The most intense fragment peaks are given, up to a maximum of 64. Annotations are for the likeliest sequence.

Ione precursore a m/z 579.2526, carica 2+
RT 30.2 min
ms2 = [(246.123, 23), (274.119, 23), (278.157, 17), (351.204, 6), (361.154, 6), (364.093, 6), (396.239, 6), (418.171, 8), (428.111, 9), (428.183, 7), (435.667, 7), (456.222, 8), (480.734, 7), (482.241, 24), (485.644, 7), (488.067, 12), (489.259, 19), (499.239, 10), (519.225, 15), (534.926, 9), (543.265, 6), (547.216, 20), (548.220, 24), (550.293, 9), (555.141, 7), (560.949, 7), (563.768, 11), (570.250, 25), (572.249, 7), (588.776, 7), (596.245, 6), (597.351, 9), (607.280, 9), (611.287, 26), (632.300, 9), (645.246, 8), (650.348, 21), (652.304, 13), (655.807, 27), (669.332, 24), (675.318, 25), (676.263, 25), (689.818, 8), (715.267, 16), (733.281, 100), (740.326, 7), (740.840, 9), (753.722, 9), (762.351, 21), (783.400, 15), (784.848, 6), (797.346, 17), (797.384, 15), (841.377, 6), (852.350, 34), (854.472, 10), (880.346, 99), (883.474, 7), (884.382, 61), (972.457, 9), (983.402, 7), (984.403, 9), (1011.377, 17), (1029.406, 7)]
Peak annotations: none made
Peptide candidates: not identified
Precursor neutral mass: 1156.491 Da

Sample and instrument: Sample origin: Homo sapiens. Recorded for this sample: material: cerebral cortex; clinical group: chronic traumatic encephalopathy; extract: sarkosyl-insoluble fraction. Digest: trypsin. The experiment used timsTOF Pro as its mass spectrometer.